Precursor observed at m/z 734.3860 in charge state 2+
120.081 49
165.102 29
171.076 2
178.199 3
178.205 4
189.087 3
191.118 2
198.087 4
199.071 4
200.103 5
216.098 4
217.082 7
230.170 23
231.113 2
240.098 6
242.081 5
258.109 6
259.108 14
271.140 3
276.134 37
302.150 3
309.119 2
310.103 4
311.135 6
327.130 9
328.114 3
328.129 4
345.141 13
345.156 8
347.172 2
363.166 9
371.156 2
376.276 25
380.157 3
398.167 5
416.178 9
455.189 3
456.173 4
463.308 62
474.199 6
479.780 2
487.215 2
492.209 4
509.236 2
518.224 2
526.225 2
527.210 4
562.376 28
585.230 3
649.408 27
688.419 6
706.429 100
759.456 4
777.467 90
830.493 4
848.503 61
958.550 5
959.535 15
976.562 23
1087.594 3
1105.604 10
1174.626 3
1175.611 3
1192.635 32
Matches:
1. FQSEQAAGSVSK[+229.1629] - near certain, 99%
Modifications: a TMT 6/10/11-plex tag on K12; Backbone bonds with an ion: 10 of 11; Protein match: Mitochondrial fission 1 protein (Fis1, Q9CQ92); Neutral mass: 1466.757 Da
Assignments: y1+ (376.28); y2+ (463.31); y3+ (562.38); y4+ (649.41); y5+ (706.43); y6+ (777.47); y7+ (848.50); y8+ (976.56); y9+ (1105.60); y10+ (1192.64); b2+ (276.13); b3+ (363.17); b4+ (492.21); y5-H2O+ (688.42); y6-H2O+ (759.46); y7-H2O+ (830.49); y8-H2O+ (958.55); y8-NH3+ (959.54); y8-H2O++ (479.78); y9-H2O+ (1087.59); y10-H2O+ (1174.63); y10-NH3+ (1175.61); b2-NH3+ (259.11); b3-H2O+ (345.16); b4-H2O+ (474.20); SE-CO internal (189.09); QS-H2O internal (198.09); SE-H2O internal (199.07); QA internal (200.10); QS internal (216.10); SE internal (217.08); EQ-H2O internal (240.10); EQ internal (258.11); QAA internal (271.14); QSE-H2O internal (327.13); QSE internal (345.14); SEQA internal (416.18); F immonium (120.08); cleaved tag (230.17)

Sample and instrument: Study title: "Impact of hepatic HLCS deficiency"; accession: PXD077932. Source organism: Mus musculus. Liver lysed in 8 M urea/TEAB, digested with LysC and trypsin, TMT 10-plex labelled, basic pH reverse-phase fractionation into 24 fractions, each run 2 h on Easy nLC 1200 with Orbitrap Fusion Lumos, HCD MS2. Recorded for this sample: run type: fraction series; material: liver; genotype: Hlcs floxed; time: 24 h fasted; tmt mix: eGFP-injected control and iCre-injected Hlcs liver knockout; fraction: 10. Protease used: trypsin. Instrument: Orbitrap Fusion Lumos; fragmentation: HCD.